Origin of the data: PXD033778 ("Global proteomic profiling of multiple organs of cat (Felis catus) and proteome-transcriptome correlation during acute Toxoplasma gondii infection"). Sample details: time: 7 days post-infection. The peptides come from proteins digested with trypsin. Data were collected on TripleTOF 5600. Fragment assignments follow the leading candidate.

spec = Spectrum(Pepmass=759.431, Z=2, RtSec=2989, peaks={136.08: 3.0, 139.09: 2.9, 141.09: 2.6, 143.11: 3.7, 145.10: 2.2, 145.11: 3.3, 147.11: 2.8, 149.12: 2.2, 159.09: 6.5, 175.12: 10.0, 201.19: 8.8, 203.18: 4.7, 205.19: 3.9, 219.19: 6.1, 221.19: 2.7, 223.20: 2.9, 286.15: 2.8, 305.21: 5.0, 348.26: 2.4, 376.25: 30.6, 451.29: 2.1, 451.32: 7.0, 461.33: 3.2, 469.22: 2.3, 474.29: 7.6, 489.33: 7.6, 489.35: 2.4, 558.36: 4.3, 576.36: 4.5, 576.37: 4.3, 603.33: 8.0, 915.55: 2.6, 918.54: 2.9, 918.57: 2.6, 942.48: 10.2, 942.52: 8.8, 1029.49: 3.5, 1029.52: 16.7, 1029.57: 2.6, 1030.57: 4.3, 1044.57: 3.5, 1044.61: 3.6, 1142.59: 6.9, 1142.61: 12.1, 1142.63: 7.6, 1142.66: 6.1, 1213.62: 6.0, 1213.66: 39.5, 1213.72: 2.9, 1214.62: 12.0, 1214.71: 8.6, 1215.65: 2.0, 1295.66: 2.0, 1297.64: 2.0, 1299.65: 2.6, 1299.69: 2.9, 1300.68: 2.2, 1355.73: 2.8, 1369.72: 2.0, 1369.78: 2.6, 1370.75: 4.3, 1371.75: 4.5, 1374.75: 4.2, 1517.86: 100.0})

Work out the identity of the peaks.
159.09: immonium W; 175.12: y1+; 305.21: cleaved tag; 348.26: a1+; 376.25: b1+; 461.33: a2+; 474.29: y3+; 489.33: b2+; 558.36: b3-H2O+; 576.37: b3+; 603.33: y4+; 915.55: b6+; 942.52: y7+; 1029.52: y8+; 1044.57: b7+; 1142.63: y9+; 1517.86: prec+

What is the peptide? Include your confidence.
[+304.2054]-ALSPLEEWLR
Certainty: 0.99
Other candidates: n/a

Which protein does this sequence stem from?
Valine--tRNA ligase (VARS1, A0ABI7Y7N7), residues 138 to 147.

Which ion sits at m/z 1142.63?
The identity of the m/z 1142.63 peak is y9+: the last 9 residues (LSPLEEWLR), charge 1+.

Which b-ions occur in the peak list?
b1, b2, b3, b6 and b7.

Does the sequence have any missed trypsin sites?
Missed sites: 0.